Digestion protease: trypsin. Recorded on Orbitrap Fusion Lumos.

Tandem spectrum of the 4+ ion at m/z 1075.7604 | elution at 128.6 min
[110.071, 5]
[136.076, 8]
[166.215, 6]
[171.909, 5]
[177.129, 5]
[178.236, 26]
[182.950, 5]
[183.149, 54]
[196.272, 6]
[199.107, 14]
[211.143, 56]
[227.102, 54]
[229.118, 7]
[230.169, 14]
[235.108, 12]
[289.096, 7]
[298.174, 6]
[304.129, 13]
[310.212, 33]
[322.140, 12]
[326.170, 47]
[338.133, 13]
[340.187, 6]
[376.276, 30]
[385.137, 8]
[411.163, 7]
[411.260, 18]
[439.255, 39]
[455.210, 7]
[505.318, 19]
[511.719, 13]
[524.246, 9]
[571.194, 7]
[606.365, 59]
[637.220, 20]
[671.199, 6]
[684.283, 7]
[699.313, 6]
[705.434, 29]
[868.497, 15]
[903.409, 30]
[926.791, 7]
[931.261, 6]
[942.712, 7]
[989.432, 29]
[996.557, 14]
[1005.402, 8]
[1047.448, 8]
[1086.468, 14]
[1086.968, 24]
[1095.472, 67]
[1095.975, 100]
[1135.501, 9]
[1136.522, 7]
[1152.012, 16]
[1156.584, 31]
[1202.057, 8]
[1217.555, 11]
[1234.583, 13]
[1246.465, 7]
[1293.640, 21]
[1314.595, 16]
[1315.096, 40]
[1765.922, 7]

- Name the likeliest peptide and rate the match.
  1. YASIC(cam)QQNGLVPIVEPEVLPDGDHDMEHC(cam)QYVTEK(tmt) (prob. 99%)

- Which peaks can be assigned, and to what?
  y16^2+ iso1 = 1095.975, y16^2+ = 1095.472, y3 = 606.365, int(PI) = 211.143, int(PI-CO) = 183.149, int(EP) = 227.102, int(VEP) = 326.170, y20^2+ iso1 = 1315.096, int(PIVE) = 439.255, int(LVP) = 310.212, y7 = 1156.584, y1 = 376.276, y12^2+ = 903.409, y14^2+ = 989.432, y4 = 705.434, y16-NH3^2+ = 1086.968, y8 = 1293.640, int(PDGDHD) = 637.220, y2 = 505.318, y20^2+ = 1314.595, y17^2+ = 1152.012, y5 = 868.497, y16-H2O^2+ = 1086.468, int(EP-CO) = 199.107, tag ion = 230.169, y6 = 996.557, b3-H2O = 304.129, b11 = 1234.583, b3 = 322.140, b2 = 235.108, b11-NH3 = 1217.555, int(PDGD) = 385.137, imm. Y = 136.076, b9-NH3 = 1005.402, int(VEPE) = 455.210, int(VE) = 229.118, int(C(cam)Q) = 289.096, imm. H = 110.071